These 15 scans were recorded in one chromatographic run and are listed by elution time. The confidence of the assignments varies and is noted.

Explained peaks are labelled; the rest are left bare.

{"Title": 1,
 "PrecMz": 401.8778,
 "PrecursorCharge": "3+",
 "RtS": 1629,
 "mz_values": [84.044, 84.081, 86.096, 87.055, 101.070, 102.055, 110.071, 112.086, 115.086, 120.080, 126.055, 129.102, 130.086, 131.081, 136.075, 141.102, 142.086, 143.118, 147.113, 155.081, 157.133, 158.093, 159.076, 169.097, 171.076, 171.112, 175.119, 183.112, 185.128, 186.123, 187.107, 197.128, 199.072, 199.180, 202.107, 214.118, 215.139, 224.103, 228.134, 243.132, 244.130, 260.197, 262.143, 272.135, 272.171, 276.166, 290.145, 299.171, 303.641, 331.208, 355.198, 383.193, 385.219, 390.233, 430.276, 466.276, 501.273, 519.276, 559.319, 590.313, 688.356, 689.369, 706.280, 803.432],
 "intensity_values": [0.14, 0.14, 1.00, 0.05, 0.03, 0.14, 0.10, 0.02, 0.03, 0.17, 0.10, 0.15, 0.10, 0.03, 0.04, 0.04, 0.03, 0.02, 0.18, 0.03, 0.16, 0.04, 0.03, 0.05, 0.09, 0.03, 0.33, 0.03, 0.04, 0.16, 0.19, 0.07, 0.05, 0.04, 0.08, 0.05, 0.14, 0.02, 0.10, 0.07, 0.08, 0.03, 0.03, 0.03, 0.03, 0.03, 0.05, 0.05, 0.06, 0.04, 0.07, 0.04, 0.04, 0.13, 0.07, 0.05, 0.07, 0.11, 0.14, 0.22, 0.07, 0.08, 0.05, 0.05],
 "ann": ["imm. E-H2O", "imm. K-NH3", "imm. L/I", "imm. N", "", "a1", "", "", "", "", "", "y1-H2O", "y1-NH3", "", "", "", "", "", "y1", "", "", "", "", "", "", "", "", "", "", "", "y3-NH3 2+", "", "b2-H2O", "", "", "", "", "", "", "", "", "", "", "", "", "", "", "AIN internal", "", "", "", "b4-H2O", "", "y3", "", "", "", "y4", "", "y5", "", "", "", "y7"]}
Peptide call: ESAINVAEGK(cm)K, probability 75%

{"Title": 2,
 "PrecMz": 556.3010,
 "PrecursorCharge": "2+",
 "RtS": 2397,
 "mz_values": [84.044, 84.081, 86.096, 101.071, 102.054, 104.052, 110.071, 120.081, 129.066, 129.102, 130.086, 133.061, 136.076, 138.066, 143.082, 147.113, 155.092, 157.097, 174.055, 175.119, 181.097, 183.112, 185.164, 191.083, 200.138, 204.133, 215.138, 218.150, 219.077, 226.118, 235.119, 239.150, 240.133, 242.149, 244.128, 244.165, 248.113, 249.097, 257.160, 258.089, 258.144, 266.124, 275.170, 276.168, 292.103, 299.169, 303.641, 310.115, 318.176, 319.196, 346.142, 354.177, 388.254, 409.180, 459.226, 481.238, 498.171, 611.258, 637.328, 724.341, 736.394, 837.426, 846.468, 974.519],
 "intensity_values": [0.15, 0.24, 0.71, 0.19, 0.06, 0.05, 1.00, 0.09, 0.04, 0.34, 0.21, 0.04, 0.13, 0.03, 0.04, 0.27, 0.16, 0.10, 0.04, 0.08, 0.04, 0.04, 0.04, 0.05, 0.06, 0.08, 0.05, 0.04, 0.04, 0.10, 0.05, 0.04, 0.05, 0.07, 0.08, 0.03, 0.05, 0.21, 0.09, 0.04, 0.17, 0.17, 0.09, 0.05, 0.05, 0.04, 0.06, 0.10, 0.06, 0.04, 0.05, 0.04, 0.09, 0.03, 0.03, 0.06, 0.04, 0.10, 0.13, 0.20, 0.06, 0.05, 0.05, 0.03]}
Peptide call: not identified

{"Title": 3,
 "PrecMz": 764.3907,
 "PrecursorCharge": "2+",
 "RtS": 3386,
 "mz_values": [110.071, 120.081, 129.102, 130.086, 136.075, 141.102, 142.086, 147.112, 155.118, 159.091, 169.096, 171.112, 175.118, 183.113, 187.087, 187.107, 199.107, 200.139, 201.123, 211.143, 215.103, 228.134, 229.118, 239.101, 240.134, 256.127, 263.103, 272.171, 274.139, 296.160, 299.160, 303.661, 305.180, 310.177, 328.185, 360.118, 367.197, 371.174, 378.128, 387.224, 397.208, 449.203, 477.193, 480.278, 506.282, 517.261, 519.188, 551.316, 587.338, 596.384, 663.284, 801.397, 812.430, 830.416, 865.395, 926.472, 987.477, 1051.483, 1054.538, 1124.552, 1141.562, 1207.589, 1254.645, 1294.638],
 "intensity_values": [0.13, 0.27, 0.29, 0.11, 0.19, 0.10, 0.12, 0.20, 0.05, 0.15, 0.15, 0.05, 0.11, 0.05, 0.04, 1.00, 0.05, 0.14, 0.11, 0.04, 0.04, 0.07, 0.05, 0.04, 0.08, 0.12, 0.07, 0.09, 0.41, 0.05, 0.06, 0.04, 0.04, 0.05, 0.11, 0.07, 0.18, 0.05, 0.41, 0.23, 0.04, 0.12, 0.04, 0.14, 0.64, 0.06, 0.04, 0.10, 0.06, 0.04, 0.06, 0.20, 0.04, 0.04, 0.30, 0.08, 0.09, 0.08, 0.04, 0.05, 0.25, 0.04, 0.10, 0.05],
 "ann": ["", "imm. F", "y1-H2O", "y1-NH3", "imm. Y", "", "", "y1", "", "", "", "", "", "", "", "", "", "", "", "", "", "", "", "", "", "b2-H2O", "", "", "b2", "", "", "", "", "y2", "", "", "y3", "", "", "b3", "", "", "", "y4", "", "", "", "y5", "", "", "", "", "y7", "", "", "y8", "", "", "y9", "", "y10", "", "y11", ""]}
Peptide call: SK(cm)LSQNNFALGYK, probability 75%

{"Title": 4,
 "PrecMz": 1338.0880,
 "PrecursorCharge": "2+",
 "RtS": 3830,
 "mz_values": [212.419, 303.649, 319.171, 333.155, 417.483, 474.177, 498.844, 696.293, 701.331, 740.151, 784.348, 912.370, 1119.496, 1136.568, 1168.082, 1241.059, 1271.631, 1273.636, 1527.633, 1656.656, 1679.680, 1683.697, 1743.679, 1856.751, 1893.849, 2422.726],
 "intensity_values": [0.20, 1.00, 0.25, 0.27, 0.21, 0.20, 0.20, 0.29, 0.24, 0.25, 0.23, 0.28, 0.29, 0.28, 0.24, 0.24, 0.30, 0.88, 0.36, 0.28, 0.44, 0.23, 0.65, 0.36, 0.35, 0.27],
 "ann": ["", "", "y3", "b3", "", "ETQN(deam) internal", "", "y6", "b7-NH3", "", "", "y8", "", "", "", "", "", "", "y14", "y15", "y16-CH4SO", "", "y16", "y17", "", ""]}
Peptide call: FQGASNLTLSETQN(deam)GDVSEETM(ox)GSR, probability 75% / FQGASNLTLSETQ(deam)NGDVSEETM(ox)GSR, probability 15%

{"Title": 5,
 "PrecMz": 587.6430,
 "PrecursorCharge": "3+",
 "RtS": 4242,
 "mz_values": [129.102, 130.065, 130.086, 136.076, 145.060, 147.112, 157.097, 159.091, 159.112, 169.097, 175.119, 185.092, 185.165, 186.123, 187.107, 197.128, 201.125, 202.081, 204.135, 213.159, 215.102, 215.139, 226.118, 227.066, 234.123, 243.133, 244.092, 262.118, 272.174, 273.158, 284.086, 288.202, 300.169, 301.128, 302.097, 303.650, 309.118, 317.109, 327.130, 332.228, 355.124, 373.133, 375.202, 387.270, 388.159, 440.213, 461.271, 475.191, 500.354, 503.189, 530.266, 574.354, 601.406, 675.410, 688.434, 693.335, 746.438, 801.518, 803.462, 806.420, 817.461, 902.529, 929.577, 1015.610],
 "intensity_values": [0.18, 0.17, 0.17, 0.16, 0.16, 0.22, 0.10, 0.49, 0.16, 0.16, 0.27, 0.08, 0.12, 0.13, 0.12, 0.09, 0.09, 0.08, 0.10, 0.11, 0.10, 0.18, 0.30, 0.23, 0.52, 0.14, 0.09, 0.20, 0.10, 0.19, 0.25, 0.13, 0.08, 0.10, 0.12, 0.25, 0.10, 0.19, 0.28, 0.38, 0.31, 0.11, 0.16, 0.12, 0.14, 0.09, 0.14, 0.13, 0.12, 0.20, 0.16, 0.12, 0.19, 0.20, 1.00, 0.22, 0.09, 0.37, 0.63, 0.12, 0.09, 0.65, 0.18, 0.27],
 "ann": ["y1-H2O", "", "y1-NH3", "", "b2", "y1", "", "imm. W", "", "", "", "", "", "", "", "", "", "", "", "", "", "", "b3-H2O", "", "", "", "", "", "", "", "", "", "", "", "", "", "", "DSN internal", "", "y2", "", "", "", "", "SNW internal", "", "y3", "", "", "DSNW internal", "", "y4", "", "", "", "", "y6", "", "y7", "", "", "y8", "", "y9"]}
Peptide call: GSVDSNWIVGATLEK(cam)K, probability 70% / GSVDSNWIVGATLEKK(cam), probability 5%

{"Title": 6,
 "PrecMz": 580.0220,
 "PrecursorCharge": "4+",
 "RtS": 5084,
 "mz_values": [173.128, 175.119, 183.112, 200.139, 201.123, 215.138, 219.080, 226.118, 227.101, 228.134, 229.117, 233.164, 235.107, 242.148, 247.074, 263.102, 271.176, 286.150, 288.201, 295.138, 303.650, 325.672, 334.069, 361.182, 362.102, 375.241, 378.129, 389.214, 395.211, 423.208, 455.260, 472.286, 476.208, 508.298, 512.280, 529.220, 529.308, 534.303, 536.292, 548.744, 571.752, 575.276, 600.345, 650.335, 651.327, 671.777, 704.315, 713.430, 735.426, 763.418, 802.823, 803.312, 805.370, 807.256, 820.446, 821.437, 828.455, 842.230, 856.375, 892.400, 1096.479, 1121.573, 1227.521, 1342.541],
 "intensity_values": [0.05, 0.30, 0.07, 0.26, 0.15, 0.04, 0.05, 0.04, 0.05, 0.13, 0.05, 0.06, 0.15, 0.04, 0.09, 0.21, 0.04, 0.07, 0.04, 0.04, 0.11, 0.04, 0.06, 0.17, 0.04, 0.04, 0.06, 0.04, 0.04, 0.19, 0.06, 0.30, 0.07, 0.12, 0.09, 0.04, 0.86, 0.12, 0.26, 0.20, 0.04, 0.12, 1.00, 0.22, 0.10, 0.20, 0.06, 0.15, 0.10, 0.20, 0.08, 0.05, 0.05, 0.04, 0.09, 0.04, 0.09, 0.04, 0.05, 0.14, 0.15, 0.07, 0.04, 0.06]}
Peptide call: no confident match

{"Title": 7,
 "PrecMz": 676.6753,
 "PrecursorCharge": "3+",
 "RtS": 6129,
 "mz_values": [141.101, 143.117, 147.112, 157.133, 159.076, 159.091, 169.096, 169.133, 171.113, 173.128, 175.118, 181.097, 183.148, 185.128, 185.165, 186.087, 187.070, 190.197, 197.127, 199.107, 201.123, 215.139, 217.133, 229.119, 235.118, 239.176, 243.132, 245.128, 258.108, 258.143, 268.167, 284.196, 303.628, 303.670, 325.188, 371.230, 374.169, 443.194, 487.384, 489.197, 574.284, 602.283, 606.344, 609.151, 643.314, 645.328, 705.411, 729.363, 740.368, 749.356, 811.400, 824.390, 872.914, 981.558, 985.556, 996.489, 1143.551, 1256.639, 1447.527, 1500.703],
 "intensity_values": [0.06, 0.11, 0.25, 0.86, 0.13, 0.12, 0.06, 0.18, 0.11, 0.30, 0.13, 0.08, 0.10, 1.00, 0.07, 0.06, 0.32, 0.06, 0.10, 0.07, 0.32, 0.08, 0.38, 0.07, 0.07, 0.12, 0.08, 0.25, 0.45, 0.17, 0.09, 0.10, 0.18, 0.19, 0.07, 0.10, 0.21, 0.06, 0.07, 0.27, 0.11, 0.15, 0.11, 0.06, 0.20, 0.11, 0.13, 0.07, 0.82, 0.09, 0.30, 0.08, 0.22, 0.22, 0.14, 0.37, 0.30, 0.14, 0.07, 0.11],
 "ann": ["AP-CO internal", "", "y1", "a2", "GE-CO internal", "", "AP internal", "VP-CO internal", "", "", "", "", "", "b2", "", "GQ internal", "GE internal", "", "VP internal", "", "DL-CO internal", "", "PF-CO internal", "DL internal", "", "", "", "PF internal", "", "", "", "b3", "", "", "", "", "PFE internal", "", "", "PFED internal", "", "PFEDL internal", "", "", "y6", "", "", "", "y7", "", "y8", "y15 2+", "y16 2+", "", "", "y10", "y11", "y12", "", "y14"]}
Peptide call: ALVPFEDLFGQAPGGERD(-h2o)K, probability 80% / ALVPFEDLFGQAPGGE(-h2o)RDK, probability 10%

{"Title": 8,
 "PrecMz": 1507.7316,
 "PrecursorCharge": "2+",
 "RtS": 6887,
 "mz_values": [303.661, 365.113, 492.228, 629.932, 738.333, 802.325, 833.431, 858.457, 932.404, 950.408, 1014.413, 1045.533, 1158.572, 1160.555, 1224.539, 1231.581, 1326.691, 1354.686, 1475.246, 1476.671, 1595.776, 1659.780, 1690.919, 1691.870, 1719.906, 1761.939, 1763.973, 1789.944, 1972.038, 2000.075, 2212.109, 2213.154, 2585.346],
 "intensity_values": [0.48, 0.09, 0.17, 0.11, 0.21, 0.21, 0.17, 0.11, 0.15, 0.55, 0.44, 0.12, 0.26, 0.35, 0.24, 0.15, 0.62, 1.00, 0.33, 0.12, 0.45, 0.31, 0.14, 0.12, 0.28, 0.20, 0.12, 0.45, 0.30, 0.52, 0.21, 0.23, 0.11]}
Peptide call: unassigned

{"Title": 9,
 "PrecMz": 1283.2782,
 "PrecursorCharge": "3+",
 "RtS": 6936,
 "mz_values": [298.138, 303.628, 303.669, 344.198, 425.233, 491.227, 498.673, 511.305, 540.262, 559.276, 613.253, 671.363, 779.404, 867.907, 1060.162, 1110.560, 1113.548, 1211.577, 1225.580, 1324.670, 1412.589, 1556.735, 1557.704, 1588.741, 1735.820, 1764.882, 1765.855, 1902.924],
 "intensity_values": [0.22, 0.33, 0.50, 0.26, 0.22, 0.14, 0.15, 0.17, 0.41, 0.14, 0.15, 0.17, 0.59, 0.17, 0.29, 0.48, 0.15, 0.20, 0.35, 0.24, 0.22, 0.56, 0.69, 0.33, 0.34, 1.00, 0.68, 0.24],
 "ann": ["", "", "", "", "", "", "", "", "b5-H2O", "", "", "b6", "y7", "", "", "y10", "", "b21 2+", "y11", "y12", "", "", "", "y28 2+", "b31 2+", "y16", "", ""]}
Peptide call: ELLDSLPM(ox)DAYTHGC(cam)ILHPELTVDSMIPAYATTR as its M+1 isotope, probability 55%

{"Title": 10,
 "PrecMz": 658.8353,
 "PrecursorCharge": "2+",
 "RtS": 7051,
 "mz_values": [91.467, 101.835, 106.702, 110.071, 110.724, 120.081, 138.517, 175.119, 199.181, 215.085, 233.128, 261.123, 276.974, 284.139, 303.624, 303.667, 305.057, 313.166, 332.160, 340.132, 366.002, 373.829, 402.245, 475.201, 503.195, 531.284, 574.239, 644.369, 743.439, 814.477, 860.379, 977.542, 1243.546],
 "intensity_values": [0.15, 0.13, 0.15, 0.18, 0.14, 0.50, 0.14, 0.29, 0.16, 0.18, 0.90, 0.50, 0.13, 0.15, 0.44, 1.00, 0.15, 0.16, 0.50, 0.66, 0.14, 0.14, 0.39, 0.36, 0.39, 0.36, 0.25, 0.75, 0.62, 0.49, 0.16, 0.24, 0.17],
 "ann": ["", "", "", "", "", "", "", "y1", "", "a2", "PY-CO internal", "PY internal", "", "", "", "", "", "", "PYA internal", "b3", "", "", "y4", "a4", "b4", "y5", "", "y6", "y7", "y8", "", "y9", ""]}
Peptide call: C(pyrocam)VPYAVIEGAVR, probability 70%

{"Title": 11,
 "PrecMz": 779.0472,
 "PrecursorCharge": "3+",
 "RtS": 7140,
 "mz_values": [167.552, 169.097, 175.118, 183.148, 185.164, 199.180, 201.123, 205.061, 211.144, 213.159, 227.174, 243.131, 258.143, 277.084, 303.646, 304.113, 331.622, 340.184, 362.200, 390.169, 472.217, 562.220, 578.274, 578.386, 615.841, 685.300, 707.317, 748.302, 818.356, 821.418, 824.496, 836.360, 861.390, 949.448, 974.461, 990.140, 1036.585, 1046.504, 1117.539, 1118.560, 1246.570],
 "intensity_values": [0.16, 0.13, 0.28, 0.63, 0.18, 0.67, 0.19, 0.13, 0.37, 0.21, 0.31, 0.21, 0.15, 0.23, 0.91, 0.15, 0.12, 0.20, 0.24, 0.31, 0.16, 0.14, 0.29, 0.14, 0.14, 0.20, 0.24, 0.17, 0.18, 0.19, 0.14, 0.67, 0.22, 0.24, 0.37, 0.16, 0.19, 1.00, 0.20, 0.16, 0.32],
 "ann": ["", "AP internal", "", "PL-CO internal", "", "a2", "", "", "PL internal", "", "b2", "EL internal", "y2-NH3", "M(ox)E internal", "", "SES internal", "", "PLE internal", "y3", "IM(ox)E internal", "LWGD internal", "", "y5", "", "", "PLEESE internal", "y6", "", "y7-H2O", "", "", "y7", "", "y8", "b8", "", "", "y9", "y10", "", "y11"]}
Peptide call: LLWGDIM(ox)ELEAPLEESESQK as its M+2 isotope, probability 85% / LLW(ox)GDIMELEAPLEESESQK as its M+2 isotope, probability 15%
Calculated monoisotopic mass: 2332.1144 Da | Share of listed intensity explained: 66%

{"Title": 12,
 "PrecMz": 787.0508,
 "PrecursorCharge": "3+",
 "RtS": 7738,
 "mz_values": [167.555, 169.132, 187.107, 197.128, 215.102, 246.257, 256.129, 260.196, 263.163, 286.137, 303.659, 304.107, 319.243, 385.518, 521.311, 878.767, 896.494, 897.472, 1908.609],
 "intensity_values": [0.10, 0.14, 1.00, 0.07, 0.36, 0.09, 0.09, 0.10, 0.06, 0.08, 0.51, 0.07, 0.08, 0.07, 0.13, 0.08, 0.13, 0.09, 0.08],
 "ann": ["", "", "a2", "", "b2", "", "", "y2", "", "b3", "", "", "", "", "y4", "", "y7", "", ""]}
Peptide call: DVAGC(cam)EEAKLEIM(ox)EFVNFLK as its M+1 isotope, probability 70% / DVAGC(cam)EEAKIEIM(ox)EFVNFLK as its M+1 isotope, probability 20%

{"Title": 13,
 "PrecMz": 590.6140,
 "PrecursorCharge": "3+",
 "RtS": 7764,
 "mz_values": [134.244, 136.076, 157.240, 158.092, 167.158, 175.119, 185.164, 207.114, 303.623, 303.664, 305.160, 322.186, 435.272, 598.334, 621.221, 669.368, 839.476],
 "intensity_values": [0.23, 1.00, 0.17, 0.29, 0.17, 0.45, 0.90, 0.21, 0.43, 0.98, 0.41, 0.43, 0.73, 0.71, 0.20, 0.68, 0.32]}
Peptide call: unassigned

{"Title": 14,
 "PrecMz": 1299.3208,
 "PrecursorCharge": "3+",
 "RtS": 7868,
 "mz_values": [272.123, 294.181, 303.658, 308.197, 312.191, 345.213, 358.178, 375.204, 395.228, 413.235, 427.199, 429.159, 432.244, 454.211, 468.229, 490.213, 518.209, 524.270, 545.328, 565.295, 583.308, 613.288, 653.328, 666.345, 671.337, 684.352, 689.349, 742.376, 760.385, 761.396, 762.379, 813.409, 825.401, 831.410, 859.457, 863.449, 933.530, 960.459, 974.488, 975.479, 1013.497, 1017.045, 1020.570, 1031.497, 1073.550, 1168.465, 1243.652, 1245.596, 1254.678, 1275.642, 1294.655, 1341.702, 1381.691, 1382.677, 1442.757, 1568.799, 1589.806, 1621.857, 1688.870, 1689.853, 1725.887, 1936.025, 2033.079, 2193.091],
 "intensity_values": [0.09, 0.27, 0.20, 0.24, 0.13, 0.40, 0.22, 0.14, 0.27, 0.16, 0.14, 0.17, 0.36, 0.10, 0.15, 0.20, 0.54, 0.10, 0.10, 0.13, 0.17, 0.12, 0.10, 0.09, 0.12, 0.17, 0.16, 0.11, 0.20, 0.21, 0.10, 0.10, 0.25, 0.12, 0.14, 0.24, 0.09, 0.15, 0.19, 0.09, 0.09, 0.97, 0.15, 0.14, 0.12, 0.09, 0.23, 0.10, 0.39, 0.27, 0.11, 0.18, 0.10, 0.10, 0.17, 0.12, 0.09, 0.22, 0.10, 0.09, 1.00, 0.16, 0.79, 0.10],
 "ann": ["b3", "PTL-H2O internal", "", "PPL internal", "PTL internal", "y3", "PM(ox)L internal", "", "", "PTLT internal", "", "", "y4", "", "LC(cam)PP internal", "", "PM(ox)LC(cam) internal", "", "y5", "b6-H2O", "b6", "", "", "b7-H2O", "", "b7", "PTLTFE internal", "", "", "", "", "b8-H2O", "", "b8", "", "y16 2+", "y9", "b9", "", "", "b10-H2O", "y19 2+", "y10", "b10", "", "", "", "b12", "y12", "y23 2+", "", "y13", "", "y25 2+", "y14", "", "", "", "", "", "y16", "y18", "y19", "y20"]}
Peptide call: AAEPTLTFEAVDVPM(ox)LC(cam)PPLPWTSPHSGAFLLSPTK as its M+2 isotope, probability 98%
Calculated monoisotopic mass: 3892.9420 Da | Share of listed intensity explained: 67%

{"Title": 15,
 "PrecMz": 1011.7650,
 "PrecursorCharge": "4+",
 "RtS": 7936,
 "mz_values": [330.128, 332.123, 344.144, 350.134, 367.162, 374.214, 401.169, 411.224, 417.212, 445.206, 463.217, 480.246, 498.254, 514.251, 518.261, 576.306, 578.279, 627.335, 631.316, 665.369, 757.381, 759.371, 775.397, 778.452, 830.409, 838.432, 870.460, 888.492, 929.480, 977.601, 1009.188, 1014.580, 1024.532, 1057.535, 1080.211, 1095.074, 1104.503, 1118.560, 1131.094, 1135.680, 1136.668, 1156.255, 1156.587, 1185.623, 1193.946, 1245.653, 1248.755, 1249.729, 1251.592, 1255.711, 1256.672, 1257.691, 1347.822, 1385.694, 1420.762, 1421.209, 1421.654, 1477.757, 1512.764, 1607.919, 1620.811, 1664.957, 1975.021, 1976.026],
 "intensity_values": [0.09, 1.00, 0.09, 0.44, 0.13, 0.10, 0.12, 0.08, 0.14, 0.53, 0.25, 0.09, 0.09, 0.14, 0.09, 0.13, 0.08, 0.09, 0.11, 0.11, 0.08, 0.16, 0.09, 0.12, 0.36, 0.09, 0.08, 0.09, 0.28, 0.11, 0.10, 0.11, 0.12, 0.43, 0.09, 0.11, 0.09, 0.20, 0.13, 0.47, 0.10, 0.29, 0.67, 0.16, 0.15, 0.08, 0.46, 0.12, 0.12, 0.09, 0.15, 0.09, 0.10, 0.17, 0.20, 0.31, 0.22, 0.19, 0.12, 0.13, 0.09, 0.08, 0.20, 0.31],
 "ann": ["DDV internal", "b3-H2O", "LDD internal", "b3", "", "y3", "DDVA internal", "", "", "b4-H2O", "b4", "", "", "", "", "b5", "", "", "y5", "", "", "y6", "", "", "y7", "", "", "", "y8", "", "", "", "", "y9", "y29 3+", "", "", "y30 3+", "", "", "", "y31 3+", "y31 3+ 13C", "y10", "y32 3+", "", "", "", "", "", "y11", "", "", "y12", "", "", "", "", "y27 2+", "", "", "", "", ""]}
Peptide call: DFSLILDDVAITELSFSREYTAAVEAKQVAQQEAQR as its M+2 isotope, probability 90%
Calculated monoisotopic mass: 4041.0331 Da | Share of listed intensity explained: 52%

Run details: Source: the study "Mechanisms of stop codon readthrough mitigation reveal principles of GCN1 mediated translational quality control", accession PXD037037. Species listed for the study: Caenorhabditis elegans and Homo sapiens. Protein cleavage by trypsin. MS instrument: Q Exactive HF | fragmentation: HCD.